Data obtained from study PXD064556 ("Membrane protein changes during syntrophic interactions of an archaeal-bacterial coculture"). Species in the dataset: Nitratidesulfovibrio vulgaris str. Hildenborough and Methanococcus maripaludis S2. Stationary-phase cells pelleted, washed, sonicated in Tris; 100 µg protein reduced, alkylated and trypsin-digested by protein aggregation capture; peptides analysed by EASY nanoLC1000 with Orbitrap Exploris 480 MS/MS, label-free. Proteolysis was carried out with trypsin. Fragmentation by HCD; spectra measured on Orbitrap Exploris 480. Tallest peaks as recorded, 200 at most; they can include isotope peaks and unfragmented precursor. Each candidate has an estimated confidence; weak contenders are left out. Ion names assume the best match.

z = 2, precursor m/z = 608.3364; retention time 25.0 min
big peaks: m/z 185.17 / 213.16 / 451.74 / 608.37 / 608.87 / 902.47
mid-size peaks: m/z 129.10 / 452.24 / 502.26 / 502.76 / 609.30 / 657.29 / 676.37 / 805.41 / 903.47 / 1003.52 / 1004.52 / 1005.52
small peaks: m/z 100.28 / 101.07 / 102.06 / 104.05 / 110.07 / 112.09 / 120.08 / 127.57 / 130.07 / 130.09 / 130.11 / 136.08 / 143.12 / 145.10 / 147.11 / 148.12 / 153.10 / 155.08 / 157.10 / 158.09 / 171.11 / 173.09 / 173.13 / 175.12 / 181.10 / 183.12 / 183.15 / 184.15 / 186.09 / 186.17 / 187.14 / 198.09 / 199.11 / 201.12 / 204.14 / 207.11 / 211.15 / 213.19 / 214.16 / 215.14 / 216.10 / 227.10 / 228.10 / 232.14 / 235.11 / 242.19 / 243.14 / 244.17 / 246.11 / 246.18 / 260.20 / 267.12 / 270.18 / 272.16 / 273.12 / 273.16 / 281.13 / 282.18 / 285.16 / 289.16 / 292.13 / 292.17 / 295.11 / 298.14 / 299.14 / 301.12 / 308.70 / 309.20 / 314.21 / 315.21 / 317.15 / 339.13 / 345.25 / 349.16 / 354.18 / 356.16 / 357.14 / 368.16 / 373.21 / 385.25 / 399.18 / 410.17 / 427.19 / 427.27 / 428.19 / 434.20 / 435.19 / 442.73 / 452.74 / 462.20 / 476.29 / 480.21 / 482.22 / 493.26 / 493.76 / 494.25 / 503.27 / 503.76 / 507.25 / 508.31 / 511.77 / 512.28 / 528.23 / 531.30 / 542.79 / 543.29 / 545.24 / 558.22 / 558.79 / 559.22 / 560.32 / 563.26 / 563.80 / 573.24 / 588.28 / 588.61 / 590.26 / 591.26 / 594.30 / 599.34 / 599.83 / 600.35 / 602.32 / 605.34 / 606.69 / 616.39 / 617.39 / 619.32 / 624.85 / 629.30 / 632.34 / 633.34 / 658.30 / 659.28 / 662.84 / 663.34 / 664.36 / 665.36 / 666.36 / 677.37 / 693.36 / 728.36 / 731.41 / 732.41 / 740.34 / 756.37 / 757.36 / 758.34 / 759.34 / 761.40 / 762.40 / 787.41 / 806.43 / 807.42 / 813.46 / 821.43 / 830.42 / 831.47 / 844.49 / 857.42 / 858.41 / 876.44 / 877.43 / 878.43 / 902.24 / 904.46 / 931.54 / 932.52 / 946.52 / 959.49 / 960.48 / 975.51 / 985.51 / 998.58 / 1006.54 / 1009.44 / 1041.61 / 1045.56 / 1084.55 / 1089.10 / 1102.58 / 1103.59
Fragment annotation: 147.11: y1, 246.18: y2, 345.25: y3, 476.29: y4, 605.34: y5, 676.37: y6, 805.41: y7, 902.47: y8, 451.74: y8²⁺, 1003.52: y9, 502.26: y9²⁺, 1102.58: y10, 213.16: b2, 314.21: b3, 129.10: y1-H2O, 130.09: y1-NH3, 442.73: y8-H2O²⁺, 985.51: y9-H2O, 493.26: y9-H2O²⁺, 542.79: y10-H2O²⁺, 185.17: a2, 599.83: prec-NH3²⁺, 171.11: internal TP-CO, 173.13: internal VT-CO, 181.10: internal TP-H2O, 199.11: internal TP, 201.12: internal VT, 227.10: internal PE, 298.14: internal PEA, 558.22: internal PEAEM, 657.29: internal PEAEMV, 102.06: immonium E, 104.05: immonium M, 130.11: y1-H2O 13C, 148.12: y1 13C, 186.17: a2 13C, 214.16: b2 13C, 315.21: b3 13C, 452.24: y8²⁺ 13C, 452.74: y8²⁺ 13C2, 493.76: y9-H2O²⁺ 13C, 502.76: y9²⁺ 13C, 503.27: y9²⁺ 13C2, 543.29: y10-H2O²⁺ 13C, 559.22: internal PEAEM 13C, 658.30: internal PEAEMV 13C, 903.47: y8 13C, 1004.52: y9 13C, 1005.52: y9 13C2, 1103.59: y10 13C
Possible identities:
1. LVTPEAEMVVK (99%)
Chemical formula: C54H94N12O17S
Theoretical neutral mass: 1214.6581 Da
Error: +0.2 ppm
Matched intensity: 49%
Backbone bonds with an ion: 10 of 10
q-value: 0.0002
Source protein: L-fuculose phosphate aldolase (fucA, Q6LY06)
Position in protein: 105-115
Probable co-eluting peptide: VGQSIVETIGGR (2+), giving 157.10: b2, 175.12: y1, 232.14: y2, 285.16: b3, 289.16: y3, 632.34: y6, 731.41: y7, 844.49: y8